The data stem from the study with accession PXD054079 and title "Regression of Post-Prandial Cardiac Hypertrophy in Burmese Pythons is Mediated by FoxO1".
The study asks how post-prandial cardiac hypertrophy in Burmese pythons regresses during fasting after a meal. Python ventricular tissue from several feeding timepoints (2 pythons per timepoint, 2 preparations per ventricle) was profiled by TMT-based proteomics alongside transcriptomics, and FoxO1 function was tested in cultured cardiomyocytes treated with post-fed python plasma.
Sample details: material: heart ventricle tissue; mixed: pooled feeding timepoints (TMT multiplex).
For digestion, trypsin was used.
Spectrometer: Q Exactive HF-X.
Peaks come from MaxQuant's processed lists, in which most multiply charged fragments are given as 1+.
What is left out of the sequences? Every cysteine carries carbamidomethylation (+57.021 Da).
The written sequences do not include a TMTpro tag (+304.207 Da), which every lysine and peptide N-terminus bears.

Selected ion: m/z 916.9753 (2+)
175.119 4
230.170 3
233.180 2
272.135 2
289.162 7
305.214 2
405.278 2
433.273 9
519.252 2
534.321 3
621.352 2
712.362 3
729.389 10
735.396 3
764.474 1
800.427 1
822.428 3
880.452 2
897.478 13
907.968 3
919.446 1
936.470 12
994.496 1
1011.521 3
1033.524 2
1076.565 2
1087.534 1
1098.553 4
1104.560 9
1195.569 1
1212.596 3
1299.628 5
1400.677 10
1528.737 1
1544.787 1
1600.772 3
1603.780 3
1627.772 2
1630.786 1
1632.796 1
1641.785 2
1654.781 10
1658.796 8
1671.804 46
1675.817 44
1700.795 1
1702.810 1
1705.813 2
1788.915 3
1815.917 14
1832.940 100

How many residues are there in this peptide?
It has 14 residues.

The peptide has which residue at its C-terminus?
Arginine, written R.

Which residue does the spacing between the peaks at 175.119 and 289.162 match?
The two peaks differ by 114.043; this matches asparagine (N), residue mass 114.043.

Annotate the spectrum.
[(175.119, "y1 +R"), (289.162, "y2 +N"), (519.252, "y4 +TE"), (729.389, "y6 +PL"), (800.427, "y7 +A"), (897.478, "y8 +P"), (1011.521, "y9 +N"), (1098.553, "y10 +S"), (1212.596, "y11 +N"), (1299.628, "y12 +S"), (1400.677, "y13 +T"), (433.273, "b1 +Q"), (534.321, "b2 +T"), (621.352, "b3 +S"), (735.396, "b4 +N"), (822.428, "b5 +S"), (936.470, "b6 +N"), (1033.524, "b7 +P"), (1104.560, "b8 +A"), (1544.787, "b12"), (272.135, "y2-NH3"), (712.362, "y6-NH3"), (880.452, "y8-NH3"), (994.496, "y9-NH3"), (1195.569, "y11-NH3"), (919.446, "b6-NH3"), (1087.534, "b8-NH3"), (405.278, "a1"), (1076.565, "a8"), (907.968, "precursor-H2O 2+"), (1832.940, "precursor"), (305.214, "whole tag")]

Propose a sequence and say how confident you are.
QTSNSNPAPLTENR, probability 99%

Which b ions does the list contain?
b1, b2, b3, b4, b5, b6, b7, b8 and b12.

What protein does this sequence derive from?
RING-type E3 ubiquitin transferase (TRIM55, A0A9F5MRV1), residues 443 to 456.